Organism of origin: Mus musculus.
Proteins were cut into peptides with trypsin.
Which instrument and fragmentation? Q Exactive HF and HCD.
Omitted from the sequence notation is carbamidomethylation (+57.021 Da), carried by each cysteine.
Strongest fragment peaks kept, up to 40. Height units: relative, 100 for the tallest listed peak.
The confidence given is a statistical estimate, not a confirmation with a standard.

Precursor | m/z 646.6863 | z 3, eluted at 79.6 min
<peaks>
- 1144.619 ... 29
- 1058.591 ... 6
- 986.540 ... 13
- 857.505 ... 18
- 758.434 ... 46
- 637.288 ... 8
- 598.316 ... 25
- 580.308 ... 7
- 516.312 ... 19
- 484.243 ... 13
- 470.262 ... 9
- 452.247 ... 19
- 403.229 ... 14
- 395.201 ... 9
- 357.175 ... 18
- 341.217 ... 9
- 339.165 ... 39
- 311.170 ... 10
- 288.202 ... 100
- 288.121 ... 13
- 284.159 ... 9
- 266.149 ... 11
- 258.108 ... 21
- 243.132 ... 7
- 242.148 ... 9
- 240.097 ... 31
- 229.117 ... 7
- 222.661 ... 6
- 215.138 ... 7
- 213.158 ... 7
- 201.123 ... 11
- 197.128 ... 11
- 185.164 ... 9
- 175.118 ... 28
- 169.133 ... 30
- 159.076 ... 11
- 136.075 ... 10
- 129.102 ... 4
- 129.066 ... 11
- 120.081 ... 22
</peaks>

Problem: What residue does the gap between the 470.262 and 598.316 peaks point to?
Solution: The distance between the peaks is 128.054, which fits the residue mass of glutamine (Q), 128.059.

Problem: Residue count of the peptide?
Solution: 17 residues.

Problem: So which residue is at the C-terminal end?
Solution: Arginine [R].

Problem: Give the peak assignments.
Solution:
int SA	159.076
int PV-CO	169.133
y1	175.118
int VL-CO	185.164
int PV	197.128
int EV-CO	201.123
int VL	213.158
int LE-CO	215.138
int EV	229.117
b2-H2O	240.097
int LQ	242.148
int LE	243.132
b2	258.108
int PVS-H2O	266.149
int PVS	284.159
y2	288.202
b3-H2O	339.165
int QVL	341.217
b3	357.175
y3	403.229
b4-H2O	452.247
b4	470.262
y4	516.312
b5-H2O	580.308
b5	598.316
y6	758.434
y7	857.505
y8	986.540
y10	1144.619

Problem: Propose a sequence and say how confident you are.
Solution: EQVLQPVSAEVLELDIR, probability 0.99